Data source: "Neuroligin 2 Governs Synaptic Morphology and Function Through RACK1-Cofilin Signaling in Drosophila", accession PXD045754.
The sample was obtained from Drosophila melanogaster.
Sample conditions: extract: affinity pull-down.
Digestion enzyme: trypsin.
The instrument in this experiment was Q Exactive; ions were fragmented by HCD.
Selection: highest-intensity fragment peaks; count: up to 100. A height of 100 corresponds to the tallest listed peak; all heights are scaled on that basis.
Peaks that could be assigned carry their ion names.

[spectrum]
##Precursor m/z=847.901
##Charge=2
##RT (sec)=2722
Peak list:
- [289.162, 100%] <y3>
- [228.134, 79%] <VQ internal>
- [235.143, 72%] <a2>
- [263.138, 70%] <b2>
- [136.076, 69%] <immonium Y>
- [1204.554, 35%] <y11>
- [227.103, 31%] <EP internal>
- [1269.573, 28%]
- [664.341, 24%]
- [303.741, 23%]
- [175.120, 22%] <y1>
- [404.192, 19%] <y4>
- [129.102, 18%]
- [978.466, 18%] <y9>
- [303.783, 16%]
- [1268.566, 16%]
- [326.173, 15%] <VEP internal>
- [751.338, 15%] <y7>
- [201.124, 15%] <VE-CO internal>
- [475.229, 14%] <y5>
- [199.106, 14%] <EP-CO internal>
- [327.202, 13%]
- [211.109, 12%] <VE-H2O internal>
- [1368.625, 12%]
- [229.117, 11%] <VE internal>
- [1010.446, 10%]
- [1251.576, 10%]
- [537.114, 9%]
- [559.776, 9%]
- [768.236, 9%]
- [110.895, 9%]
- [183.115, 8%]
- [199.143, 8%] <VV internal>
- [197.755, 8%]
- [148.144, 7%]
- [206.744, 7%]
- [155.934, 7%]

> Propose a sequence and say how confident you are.
YVVEPEVQFEAN(deam)GGR (very strong, 99%)

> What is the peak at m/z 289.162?
At m/z 289.162 the ion is y3, which denotes the last 3 residues (GGR), charge 1+.

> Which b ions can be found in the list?
b2.

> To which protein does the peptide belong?
UDP-glucose:glycoprotein glucosyltransferase (Uggt, Q09332), residues 1019 to 1033.

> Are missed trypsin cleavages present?
No.